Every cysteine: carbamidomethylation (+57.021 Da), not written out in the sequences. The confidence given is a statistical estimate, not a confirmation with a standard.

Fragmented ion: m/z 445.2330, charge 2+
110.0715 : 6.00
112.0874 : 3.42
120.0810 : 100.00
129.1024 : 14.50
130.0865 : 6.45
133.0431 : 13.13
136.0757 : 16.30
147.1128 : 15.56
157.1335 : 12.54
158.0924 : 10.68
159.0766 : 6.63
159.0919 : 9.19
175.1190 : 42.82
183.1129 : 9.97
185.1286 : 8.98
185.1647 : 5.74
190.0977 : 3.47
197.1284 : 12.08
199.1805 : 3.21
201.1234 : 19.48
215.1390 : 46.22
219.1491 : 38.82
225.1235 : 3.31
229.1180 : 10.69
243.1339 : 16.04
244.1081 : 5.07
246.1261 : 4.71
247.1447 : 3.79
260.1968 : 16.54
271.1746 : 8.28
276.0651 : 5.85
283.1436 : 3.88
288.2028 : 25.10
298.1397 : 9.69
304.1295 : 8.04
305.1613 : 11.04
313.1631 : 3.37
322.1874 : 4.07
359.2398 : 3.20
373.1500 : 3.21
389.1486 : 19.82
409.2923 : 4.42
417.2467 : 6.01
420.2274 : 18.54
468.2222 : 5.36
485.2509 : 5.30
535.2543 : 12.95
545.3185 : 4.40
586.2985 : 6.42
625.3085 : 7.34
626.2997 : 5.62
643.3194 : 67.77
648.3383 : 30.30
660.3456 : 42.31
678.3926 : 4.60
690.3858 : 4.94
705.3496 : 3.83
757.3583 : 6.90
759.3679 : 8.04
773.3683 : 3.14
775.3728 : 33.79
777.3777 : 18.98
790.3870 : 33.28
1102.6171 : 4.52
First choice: VFGTYFR 0.99
Formula: C44H60N10O10; Matched intensity: 41%; Neutral mass: 888.451 Da
Ions assigned: 120.0810: Imm-F; 643.3194: y5; 175.1190: y1; 219.1491: a2; 790.3870: y6; 136.0757: Imm-Y; 305.1613: y2-NH3; 158.0924: y1-NH3; 625.3085: y5-H2O; 159.0766: int GT; 586.2985: y4; 626.2997: y5-NH3; 468.2222: y3-NH3; 485.2509: y3; 322.1874: y2; 247.1447: b2; 112.0874: Imm-R-NH3; 773.3683: y6-NH3

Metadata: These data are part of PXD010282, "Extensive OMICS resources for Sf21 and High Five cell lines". Species in the dataset: Spodoptera frugiperda and Trichoplusia ni. Recorded for this sample: strain: Sf21; material: cells; extract: tryptic peptides, high pH reversed-phase prefractionated; method: MaxQuant Andromeda peak list, HCD FTMS. Proteins were subjected to digestion with trypsin. The peak lists were processed by MaxQuant, which moves fragments of known charge to their 1+ m/z.